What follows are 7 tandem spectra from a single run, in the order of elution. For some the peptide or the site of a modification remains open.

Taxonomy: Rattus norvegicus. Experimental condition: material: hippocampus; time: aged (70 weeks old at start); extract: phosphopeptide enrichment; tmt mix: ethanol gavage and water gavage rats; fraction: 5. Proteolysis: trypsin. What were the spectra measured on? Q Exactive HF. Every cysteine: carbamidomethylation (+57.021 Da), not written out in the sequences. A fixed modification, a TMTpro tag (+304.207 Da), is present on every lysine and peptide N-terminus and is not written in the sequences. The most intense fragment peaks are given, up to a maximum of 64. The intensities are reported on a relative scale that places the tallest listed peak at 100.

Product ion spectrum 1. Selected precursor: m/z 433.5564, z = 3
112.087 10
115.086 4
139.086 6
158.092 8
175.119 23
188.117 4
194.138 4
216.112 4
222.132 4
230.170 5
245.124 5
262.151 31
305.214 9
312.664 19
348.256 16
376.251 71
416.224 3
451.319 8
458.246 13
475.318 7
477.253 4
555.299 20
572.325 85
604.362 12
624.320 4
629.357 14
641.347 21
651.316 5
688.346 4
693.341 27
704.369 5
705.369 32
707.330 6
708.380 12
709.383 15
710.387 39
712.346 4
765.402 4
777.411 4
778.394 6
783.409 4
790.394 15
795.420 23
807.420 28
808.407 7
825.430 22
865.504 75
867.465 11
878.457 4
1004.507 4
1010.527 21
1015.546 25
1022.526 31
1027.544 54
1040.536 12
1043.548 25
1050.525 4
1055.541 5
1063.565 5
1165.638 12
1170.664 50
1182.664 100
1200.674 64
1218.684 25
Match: APSS[Phospho]PGRSR [0.90]; else APS[Phospho]SPGRSR [0.05]
Annotated peaks (top candidate):
112.087 10 immonium R-NH3
115.086 4 unknown
139.086 6 unknown
158.092 8 y_1-NH3
175.119 23 y_1
188.117 4 unknown
194.138 4 unknown
216.112 4 unknown
222.132 4 unknown
230.170 5 unknown
245.124 5 y_2-NH3
262.151 31 y_2
305.214 9 tag ion
312.664 19 unknown
348.256 16 a_1
376.251 71 b_1
416.224 3 unknown
451.319 8 unknown
458.246 13 y_4-NH3
475.318 7 unknown
477.253 4 unknown
555.299 20 y_5-NH3
572.325 85 y_5
604.362 12 unknown
624.320 4 unknown
629.357 14 b_4-H3PO4
641.347 21 y_6-H3PO4
651.316 5 unknown
688.346 4 unknown
693.341 27 unknown
704.369 5 unknown
705.369 32 unknown
707.330 6 unknown
708.380 12 unknown
709.383 15 unknown
710.387 39 unknown
712.346 4 unknown
765.402 4 unknown
777.411 4 unknown
778.394 6 unknown
783.409 4 unknown
790.394 15 unknown
795.420 23 unknown
807.420 28 unknown
808.407 7 unknown
825.430 22 y_8-H3PO4
865.504 75 unknown
867.465 11 unknown
878.457 4 unknown
1004.507 4 unknown
1010.527 21 unknown
1015.546 25 unknown
1022.526 31 unknown
1027.544 54 unknown
1040.536 12 unknown
1043.548 25 unknown
1050.525 4 unknown
1055.541 5 unknown
1063.565 5 unknown
1165.638 12 unknown
1170.664 50 unknown
1182.664 100 unknown
1200.674 64 unknown
1218.684 25 unknown

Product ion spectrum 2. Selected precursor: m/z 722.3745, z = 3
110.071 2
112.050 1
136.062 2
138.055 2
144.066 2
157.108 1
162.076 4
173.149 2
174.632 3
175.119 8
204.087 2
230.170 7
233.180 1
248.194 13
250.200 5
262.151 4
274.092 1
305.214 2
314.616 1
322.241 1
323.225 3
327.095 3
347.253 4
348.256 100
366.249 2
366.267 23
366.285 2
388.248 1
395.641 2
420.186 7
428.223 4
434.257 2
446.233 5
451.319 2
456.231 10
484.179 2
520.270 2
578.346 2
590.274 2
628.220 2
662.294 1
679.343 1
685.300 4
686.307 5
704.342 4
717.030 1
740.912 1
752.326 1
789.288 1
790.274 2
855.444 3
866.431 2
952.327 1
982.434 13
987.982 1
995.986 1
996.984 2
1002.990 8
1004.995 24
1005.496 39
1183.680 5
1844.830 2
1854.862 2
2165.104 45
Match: ETSKEPAEGGDGSHR [0.90]
Annotated peaks:
110.071 2 immonium H
112.050 1 unknown
136.062 2 unknown
138.055 2 unknown
144.066 2 unknown
157.108 1 y_1-H2O
162.076 4 unknown
173.149 2 unknown
174.632 3 unknown
175.119 8 y_1
204.087 2 unknown
230.170 7 unknown
233.180 1 unknown
248.194 13 unknown
250.200 5 unknown
262.151 4 unknown
274.092 1 unknown
305.214 2 tag ion
314.616 1 unknown
322.241 1 unknown
323.225 3 unknown
327.095 3 unknown
347.253 4 unknown
348.256 100 unknown
366.249 2 unknown
366.267 23 unknown
366.285 2 unknown
388.248 1 unknown
395.641 2 unknown
420.186 7 unknown
428.223 4 unknown
434.257 2 b_1
446.233 5 unknown
451.319 2 unknown
456.231 10 y_4
484.179 2 unknown
520.270 2 unknown
578.346 2 unknown
590.274 2 unknown
628.220 2 unknown
662.294 1 unknown
679.343 1 unknown
685.300 4 y_7
686.307 5 unknown
704.342 4 unknown
717.030 1 unknown
740.912 1 b_8 2+
752.326 1 unknown
789.288 1 unknown
790.274 2 unknown
855.444 3 b_11 2+
866.431 2 y_14 2+
952.327 1 unknown
982.434 13 y_10
987.982 1 unknown
995.986 1 unknown
996.984 2 unknown
1002.990 8 unknown
1004.995 24 unknown
1005.496 39 unknown
1183.680 5 b_5
1844.830 2 unknown
1854.862 2 unknown
2165.104 45 prec

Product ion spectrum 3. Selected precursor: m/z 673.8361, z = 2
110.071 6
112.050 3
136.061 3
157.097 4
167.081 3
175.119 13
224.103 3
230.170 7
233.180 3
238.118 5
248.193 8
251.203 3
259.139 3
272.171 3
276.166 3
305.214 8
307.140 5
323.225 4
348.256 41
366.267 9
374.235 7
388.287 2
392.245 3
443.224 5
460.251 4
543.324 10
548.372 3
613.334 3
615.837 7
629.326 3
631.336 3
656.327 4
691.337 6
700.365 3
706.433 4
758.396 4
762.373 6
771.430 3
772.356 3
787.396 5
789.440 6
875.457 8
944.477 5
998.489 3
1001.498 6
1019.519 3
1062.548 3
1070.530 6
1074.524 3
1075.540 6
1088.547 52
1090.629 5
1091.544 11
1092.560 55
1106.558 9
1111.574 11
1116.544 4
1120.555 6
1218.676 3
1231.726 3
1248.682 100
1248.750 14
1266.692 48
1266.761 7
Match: S[Phospho]LAGSSPSTR [0.90]
Annotated peaks:
110.071 6 unknown
112.050 3 unknown
136.061 3 unknown
157.097 4 unknown
167.081 3 unknown
175.119 13 y_1
224.103 3 unknown
230.170 7 unknown
233.180 3 unknown
238.118 5 unknown
248.193 8 unknown
251.203 3 unknown
259.139 3 y_2-NH3
272.171 3 unknown
276.166 3 y_2
305.214 8 tag ion
307.140 5 unknown
323.225 4 unknown
348.256 41 unknown
366.267 9 unknown
374.235 7 unknown
388.287 2 unknown
392.245 3 unknown
443.224 5 y_4-NH3
460.251 4 y_4
543.324 10 unknown
548.372 3 unknown
613.334 3 unknown
615.837 7 unknown
629.326 3 unknown
631.336 3 unknown
656.327 4 b_3
691.337 6 y_7
700.365 3 unknown
706.433 4 unknown
758.396 4 unknown
762.373 6 y_8
771.430 3 unknown
772.356 3 unknown
787.396 5 unknown
789.440 6 b_6-H3PO4
875.457 8 y_9
944.477 5 unknown
998.489 3 unknown
1001.498 6 unknown
1019.519 3 unknown
1062.548 3 unknown
1070.530 6 unknown
1074.524 3 unknown
1075.540 6 unknown
1088.547 52 unknown
1090.629 5 unknown
1091.544 11 unknown
1092.560 55 unknown
1106.558 9 unknown
1111.574 11 unknown
1116.544 4 unknown
1120.555 6 unknown
1218.676 3 unknown
1231.726 3 unknown
1248.682 100 unknown
1248.750 14 unknown
1266.692 48 unknown
1266.761 7 unknown

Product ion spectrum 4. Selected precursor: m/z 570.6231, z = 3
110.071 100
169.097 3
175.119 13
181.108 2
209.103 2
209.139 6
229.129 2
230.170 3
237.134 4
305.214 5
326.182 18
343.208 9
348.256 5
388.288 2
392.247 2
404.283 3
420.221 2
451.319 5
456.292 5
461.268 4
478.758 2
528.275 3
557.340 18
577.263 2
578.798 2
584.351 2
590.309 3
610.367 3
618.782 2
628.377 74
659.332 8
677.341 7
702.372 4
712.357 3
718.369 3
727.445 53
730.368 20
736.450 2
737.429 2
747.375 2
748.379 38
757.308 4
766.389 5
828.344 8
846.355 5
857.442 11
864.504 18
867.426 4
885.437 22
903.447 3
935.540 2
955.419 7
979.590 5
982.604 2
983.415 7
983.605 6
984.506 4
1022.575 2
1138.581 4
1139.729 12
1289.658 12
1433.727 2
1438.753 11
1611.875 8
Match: SS[Phospho]ESAHVATLPAR [0.95]
Annotated peaks:
110.071 100 immonium H
169.097 3 int PA
175.119 13 y_1
181.108 2 int AH-CO
209.103 2 int AH
209.139 6 int HV-CO
229.129 2 y_2-NH3
230.170 3 unknown
237.134 4 int HV
305.214 5 tag ion
326.182 18 y_3-NH3
343.208 9 y_3
348.256 5 unknown
388.288 2 unknown
392.247 2 b_1
404.283 3 unknown
420.221 2 unknown
451.319 5 unknown
456.292 5 y_4
461.268 4 b_2-H3PO4
478.758 2 unknown
528.275 3 b_8-H3PO4 2+
557.340 18 y_5
577.263 2 b_8 2+
578.798 2 b_9-H3PO4 2+
584.351 2 unknown
590.309 3 b_3-H3PO4
610.367 3 y_6-H2O
618.782 2 b_9-H2O 2+
628.377 74 y_6
659.332 8 unknown
677.341 7 b_4-H3PO4
702.372 4 unknown
712.357 3 unknown
718.369 3 unknown
727.445 53 y_7
730.368 20 unknown
736.450 2 unknown
737.429 2 unknown
747.375 2 unknown
748.379 38 b_5-H3PO4
757.308 4 b_4-H2O
766.389 5 unknown
828.344 8 b_5-H2O
846.355 5 b_5
857.442 11 unknown
864.504 18 y_8
867.426 4 unknown
885.437 22 b_6-H3PO4
903.447 3 unknown
935.540 2 y_9
955.419 7 a_6
979.590 5 unknown
982.604 2 unknown
983.415 7 b_6
983.605 6 unknown
984.506 4 b_7-H3PO4
1022.575 2 y_10
1138.581 4 unknown
1139.729 12 unknown
1289.658 12 unknown
1433.727 2 unknown
1438.753 11 unknown
1611.875 8 unknown

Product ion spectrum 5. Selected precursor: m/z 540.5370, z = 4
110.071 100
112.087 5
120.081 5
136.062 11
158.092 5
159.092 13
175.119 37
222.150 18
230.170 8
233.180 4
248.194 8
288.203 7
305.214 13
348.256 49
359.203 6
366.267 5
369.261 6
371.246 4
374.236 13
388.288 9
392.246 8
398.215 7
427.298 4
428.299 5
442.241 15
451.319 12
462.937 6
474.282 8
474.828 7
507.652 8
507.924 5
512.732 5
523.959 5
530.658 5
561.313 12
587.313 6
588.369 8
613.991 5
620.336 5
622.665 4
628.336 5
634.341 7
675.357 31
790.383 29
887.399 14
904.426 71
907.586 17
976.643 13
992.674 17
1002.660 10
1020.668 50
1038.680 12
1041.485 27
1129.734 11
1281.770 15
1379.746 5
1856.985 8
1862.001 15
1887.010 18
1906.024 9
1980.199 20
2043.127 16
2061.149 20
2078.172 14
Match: KTS[Phospho]LHNDNSWIR [0.75]; else KT[Phospho]SLHNDNSWIR [0.25]
Annotated peaks (top candidate):
110.071 100 immonium H
112.087 5 immonium R-NH3
120.081 5 unknown
136.062 11 unknown
158.092 5 y_1-NH3
159.092 13 immonium W
175.119 37 y_1
222.150 18 unknown
230.170 8 unknown
233.180 4 unknown
248.194 8 unknown
288.203 7 y_2
305.214 13 tag ion
348.256 49 unknown
359.203 6 unknown
366.267 5 unknown
369.261 6 b_1 2+
371.246 4 unknown
374.236 13 unknown
388.288 9 unknown
392.246 8 unknown
398.215 7 unknown
427.298 4 unknown
428.299 5 unknown
442.241 15 unknown
451.319 12 unknown
462.937 6 unknown
474.282 8 y_3
474.828 7 unknown
507.652 8 unknown
507.924 5 unknown
512.732 5 y_8-NH3 2+
523.959 5 unknown
530.658 5 unknown
561.313 12 y_4
587.313 6 unknown
588.369 8 unknown
613.991 5 unknown
620.336 5 unknown
622.665 4 unknown
628.336 5 unknown
634.341 7 unknown
675.357 31 y_5
790.383 29 y_6
887.399 14 y_7-NH3
904.426 71 y_7
907.586 17 b_3-H3PO4
976.643 13 unknown
992.674 17 unknown
1002.660 10 unknown
1020.668 50 b_4-H3PO4
1038.680 12 unknown
1041.485 27 y_8
1129.734 11 unknown
1281.770 15 unknown
1379.746 5 unknown
1856.985 8 unknown
1862.001 15 unknown
1887.010 18 unknown
1906.024 9 unknown
1980.199 20 unknown
2043.127 16 unknown
2061.149 20 unknown
2078.172 14 unknown

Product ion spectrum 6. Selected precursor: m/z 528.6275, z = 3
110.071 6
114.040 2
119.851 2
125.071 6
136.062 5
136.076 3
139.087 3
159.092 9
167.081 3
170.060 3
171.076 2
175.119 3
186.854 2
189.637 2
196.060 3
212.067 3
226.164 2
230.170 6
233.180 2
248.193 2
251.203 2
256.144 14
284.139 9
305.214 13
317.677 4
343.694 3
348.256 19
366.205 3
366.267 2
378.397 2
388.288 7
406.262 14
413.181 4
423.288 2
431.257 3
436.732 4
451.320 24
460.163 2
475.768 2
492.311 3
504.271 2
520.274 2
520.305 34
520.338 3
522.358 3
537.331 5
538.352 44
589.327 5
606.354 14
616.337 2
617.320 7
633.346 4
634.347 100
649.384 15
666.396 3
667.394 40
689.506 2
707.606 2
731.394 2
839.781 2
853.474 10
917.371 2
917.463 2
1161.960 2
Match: TNNPWESK [0.99]
Annotated peaks:
110.071 6 unknown
114.040 2 unknown
119.851 2 unknown
125.071 6 unknown
136.062 5 unknown
136.076 3 unknown
139.087 3 unknown
159.092 9 immonium W
167.081 3 unknown
170.060 3 unknown
171.076 2 unknown
175.119 3 unknown
186.854 2 unknown
189.637 2 unknown
196.060 3 unknown
212.067 3 unknown
226.164 2 y_1 2+
230.170 6 unknown
233.180 2 unknown
248.193 2 unknown
251.203 2 unknown
256.144 14 int PW-CO
284.139 9 int PW
305.214 13 tag ion
317.677 4 unknown
343.694 3 unknown
348.256 19 unknown
366.205 3 unknown
366.267 2 unknown
378.397 2 unknown
388.288 7 unknown
406.262 14 b_1
413.181 4 int PWE
423.288 2 unknown
431.257 3 unknown
436.732 4 unknown
451.320 24 y_1
460.163 2 unknown
475.768 2 y_5 2+
492.311 3 a_2
504.271 2 unknown
520.274 2 unknown
520.305 34 b_2
520.338 3 y_2-H2O
522.358 3 unknown
537.331 5 unknown
538.352 44 y_2
589.327 5 unknown
606.354 14 a_3
616.337 2 b_3-H2O
617.320 7 b_3-NH3
633.346 4 unknown
634.347 100 b_3
649.384 15 y_3-H2O
666.396 3 unknown
667.394 40 y_3
689.506 2 unknown
707.606 2 unknown
731.394 2 b_4
839.781 2 unknown
853.474 10 y_4
917.371 2 unknown
917.463 2 unknown
1161.960 2 unknown

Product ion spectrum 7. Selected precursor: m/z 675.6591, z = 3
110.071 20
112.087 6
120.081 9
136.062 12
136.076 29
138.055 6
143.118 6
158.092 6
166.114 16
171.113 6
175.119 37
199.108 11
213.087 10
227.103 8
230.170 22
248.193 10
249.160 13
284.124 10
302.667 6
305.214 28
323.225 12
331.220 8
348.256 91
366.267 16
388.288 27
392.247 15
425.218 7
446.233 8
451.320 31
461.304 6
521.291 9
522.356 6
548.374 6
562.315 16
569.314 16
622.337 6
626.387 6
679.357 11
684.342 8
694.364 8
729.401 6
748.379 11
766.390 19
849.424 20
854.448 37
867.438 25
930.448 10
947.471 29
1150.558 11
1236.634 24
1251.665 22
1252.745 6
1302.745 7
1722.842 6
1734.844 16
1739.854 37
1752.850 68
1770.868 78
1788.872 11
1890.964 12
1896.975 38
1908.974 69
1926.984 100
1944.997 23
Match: SETGSTISMSS[Phospho]LERR [0.45]; else SETGSTISMS[Phospho]SLERR [0.40]; else SETGSTIS[Phospho]MSSLERR [0.10]
Annotated peaks (top candidate):
110.071 20 unknown
112.087 6 immonium R-NH3
120.081 9 unknown
136.062 12 unknown
136.076 29 unknown
138.055 6 unknown
143.118 6 unknown
158.092 6 y_1-NH3
166.114 16 y_2 2+
171.113 6 unknown
175.119 37 y_1
199.108 11 unknown
213.087 10 unknown
227.103 8 unknown
230.170 22 unknown
248.193 10 unknown
249.160 13 unknown
284.124 10 unknown
302.667 6 unknown
305.214 28 tag ion
323.225 12 unknown
331.220 8 y_2
348.256 91 unknown
366.267 16 unknown
388.288 27 unknown
392.247 15 b_1
425.218 7 unknown
446.233 8 unknown
451.320 31 unknown
461.304 6 unknown
521.291 9 b_2
522.356 6 unknown
548.374 6 unknown
562.315 16 unknown
569.314 16 unknown
622.337 6 b_3
626.387 6 unknown
679.357 11 b_4
684.342 8 unknown
694.364 8 unknown
729.401 6 y_6-H3PO4
748.379 11 b_5-H2O
766.390 19 b_5
849.424 20 b_6-H2O
854.448 37 unknown
867.438 25 b_6
930.448 10 unknown
947.471 29 y_8-H3PO4
1150.558 11 unknown
1236.634 24 unknown
1251.665 22 unknown
1252.745 6 unknown
1302.745 7 unknown
1722.842 6 unknown
1734.844 16 unknown
1739.854 37 unknown
1752.850 68 unknown
1770.868 78 unknown
1788.872 11 unknown
1890.964 12 unknown
1896.975 38 unknown
1908.974 69 unknown
1926.984 100 unknown
1944.997 23 unknown